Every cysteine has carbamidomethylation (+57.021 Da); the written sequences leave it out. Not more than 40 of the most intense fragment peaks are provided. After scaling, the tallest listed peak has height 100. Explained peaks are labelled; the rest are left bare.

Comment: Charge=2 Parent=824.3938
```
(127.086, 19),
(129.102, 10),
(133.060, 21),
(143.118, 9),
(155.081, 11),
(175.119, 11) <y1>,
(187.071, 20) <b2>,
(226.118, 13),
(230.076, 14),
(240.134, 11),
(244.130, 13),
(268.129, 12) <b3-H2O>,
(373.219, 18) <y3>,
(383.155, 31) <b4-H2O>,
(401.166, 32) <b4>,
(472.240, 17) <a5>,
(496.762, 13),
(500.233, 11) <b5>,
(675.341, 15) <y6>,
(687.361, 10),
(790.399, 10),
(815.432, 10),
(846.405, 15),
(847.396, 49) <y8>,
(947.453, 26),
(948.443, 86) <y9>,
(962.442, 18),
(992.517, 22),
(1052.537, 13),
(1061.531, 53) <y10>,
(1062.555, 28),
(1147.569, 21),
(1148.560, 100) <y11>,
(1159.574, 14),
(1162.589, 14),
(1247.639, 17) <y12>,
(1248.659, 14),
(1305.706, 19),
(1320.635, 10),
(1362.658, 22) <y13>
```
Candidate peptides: {"EGVDVSITGN(+0.98)STNPTR": "strong, 95%"}
Modifications: deamidation on N10 | Calculated monoisotopic mass: 1646.7748 Da | Explained intensity: 57% | Cleavages seen: 10 of 15 | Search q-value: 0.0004 | Measured neutral mass: 1646.773 Da | Stretches of unproven order: E1-G2, G9-N10, S11-N13, P14-T15

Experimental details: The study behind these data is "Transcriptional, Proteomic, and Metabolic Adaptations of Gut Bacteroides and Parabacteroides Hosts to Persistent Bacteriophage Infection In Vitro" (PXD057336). The digesting enzyme was trypsin. Acquisition details: instrument Orbitrap Exploris 480, fragmentation HCD.